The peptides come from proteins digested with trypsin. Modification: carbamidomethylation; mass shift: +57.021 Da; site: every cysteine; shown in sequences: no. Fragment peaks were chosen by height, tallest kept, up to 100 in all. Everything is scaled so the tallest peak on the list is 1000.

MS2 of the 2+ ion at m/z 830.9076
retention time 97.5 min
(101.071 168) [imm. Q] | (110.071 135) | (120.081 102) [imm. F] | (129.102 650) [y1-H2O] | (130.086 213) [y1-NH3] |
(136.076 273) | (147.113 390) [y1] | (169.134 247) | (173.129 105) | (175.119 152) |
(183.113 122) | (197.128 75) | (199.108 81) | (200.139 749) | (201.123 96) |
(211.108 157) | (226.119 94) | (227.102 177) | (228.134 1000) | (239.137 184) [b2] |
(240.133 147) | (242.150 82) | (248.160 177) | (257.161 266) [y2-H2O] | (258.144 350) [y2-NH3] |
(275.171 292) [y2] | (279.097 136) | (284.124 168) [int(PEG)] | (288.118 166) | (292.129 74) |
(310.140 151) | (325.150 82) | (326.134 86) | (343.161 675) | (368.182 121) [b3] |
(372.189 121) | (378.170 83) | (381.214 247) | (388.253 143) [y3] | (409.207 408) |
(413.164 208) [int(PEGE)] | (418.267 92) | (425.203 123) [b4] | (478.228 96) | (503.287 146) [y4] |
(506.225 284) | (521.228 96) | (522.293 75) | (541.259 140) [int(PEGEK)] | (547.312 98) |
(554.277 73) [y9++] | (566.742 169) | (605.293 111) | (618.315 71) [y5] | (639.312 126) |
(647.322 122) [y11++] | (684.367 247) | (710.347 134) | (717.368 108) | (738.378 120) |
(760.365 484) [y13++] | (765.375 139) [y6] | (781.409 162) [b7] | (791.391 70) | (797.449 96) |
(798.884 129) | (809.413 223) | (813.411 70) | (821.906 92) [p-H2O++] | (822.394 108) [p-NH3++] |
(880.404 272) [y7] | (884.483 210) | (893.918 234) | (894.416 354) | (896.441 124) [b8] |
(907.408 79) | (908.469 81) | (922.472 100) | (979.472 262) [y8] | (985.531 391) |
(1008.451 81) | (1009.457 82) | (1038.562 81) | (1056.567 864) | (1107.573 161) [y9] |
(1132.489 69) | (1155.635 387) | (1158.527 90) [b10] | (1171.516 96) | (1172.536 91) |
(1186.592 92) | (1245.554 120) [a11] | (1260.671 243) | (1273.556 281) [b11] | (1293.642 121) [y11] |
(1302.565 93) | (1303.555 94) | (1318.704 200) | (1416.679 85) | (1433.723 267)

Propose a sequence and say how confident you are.
1. [Formyl]-IPEGEKVDFDDIQK 90%

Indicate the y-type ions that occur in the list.
y1, y2, y3, y4, y5, y6, y7, y8, y9, y11 and y13.

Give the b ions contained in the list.
b2, b3, b4, b7, b8, b10 and b11.

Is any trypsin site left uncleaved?
1 left uncut: after K6.